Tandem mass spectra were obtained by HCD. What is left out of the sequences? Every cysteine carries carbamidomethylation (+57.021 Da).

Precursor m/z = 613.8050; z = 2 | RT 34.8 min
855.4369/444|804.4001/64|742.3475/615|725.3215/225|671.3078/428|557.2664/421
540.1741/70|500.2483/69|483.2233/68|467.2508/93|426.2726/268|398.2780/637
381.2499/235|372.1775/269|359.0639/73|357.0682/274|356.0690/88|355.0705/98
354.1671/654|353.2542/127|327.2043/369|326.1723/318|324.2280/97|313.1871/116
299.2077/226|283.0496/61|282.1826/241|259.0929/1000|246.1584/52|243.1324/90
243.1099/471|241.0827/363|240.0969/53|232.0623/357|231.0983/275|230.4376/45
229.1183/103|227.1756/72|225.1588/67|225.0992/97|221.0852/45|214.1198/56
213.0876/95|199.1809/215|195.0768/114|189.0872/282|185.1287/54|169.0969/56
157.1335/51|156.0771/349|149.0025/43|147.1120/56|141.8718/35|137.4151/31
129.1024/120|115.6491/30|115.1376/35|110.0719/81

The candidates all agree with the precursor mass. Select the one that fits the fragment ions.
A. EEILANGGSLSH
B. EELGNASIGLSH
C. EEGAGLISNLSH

Final answer: A, EEILANGGSLSH.

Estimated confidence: 0.99
Marked peaks: 110.0719 -> imm. H, 156.0771 -> y1+, 157.1335 -> internal LA-CO, 185.1287 -> internal LA, 199.1809 -> internal IL-CO, 225.0992 -> y2-H2O+, 227.1756 -> internal IL, 231.0983 -> a2+, 241.0827 -> b2-H2O+, 243.1099 -> y2+, 243.1324 -> internal EI, 259.0929 -> b2+, 354.1671 -> b3-H2O+, 372.1775 -> b3+, 467.2508 -> b4-H2O+, 500.2483 -> y5+, 557.2664 -> y6+, 671.3078 -> y7+, 725.3215 -> y8-NH3+, 742.3475 -> y8+, 855.4369 -> y9+